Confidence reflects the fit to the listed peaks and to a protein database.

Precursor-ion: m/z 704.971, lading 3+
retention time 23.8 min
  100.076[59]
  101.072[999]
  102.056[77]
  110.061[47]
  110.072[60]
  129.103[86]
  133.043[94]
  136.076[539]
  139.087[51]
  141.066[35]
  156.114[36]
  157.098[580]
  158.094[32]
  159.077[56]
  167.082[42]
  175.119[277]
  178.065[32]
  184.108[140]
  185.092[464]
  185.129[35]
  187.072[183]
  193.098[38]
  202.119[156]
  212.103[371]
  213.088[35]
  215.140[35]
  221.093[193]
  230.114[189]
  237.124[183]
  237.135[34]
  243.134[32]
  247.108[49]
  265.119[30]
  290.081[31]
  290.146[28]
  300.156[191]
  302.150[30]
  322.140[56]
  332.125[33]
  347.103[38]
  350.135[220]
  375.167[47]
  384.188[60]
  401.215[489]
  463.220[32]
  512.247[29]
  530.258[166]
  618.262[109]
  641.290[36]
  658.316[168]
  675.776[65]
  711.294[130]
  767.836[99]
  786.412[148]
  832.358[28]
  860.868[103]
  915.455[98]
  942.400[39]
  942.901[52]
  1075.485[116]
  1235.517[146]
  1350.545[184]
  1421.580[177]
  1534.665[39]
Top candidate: [Carbamidomethyl]-ATYGELADC[Carbamidomethyl]C[Carbamidomethyl]EKQEPER (more likely than not, 70%) or another sequence or form (less likely, 30%)
Measured neutral mass: 2111.891 Da
Peak identities: a1 at 101.072, immonium Y at 136.076, y3 at 401.215, b2-H2O at 212.103, y1 at 175.119, YGE internal at 350.135, YG internal at 221.093, GEL internal at 300.156, b2 at 230.114, y10 at 1350.545, TY-CO internal at 237.124, GE internal at 187.072, y11 at 1421.580, y5 at 658.316, y4 at 530.258, a2 at 202.119, y6 at 786.412, y9 at 1235.517, y11^2 at 711.294, y8 at 1075.485, y9^2 at 618.262, y14^2 at 860.868, y12^2 at 767.836, y7 at 915.455, immonium C(cam) at 133.043, immonium E at 102.056, y10^2 at 675.776, y3-NH3 at 384.188, TYG internal at 322.140, GE-CO internal at 159.077, y15^2 iso1 at 942.901, TY-H2O internal at 247.108, b3-H2O at 375.167, y12 at 1534.665, y15^2 at 942.400, YG-CO internal at 193.098, ADC[Carbamidomethyl] internal at 347.103, y5-NH3 at 641.290, EL-CO internal at 215.140, LA internal at 185.129, YGE-H2O internal at 332.125, YGEL internal at 463.220, y1-NH3 at 158.094, EL internal at 243.134, C[Carbamidomethyl]E internal at 290.081, TY internal at 265.119, y4-H2O at 512.247, y13^2 at 832.358

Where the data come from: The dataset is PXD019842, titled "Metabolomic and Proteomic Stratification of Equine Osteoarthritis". The sample analysed here came from Equus caballus. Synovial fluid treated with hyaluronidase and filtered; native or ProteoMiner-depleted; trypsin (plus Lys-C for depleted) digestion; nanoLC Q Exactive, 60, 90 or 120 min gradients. Conditions of this sample: material: synovial fluid; extract: native (no depletion). Protease for the digest: trypsin. Instrument used: Q Exactive.